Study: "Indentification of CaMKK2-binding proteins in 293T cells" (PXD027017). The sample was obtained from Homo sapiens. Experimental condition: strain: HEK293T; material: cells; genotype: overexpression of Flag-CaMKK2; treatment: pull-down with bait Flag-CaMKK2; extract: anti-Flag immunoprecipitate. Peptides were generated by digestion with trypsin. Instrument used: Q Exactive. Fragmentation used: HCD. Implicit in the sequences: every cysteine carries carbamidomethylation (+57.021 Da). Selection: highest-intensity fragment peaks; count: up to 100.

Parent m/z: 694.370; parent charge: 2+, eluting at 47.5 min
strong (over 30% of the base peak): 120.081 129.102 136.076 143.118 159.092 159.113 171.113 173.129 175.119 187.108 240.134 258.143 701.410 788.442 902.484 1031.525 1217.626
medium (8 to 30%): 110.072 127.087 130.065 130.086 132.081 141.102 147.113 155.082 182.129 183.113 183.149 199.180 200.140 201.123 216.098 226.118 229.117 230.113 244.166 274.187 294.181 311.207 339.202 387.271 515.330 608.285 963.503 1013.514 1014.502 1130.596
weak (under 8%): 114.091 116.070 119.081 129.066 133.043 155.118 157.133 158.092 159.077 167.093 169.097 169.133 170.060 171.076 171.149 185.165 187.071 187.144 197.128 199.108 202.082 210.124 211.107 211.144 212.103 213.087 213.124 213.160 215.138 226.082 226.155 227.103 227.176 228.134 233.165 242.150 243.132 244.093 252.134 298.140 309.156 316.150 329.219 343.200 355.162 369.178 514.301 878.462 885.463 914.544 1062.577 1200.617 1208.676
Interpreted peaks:
y1: 175.119
y2: 274.187
y3: 387.271
y4: 515.330
y5: 701.410
y6: 788.442
y7: 902.484
y8: 1031.525
y9: 1130.596
y10: 1217.626
b2: 171.113
b3: 258.143
y1-NH3: 158.092
y7-NH3: 885.463
y8-H2O: 1013.514
y8-NH3: 1014.502
b3-H2O: 240.134
b4-H2O: 339.202
a2: 143.118
int SV-CO: 159.113
int SV-H2O: 169.097
int IS-CO: 173.129
int IS-H2O: 183.113
int IV-CO: 185.165
int SV: 187.108
int IS: 201.123
int NS: 202.082
int VE-H2O: 211.107
int IV: 213.160
int EN-CO: 216.098
int EN-H2O: 226.082
int VE: 229.117
int QI: 242.150
int EN: 244.093
int SVE-H2O: 298.140
int SVE: 316.150
imm W: 159.092
Best hit: GISVENSWQIVR
Reliability: 99%
Modifications: none
Share of listed intensity explained: 63%
Bond coverage: 10 of 11
Protein: PX domain-containing protein kinase-like protein (PXK, Q7Z7A4)
Position in protein: 43-54
Species: Homo sapiens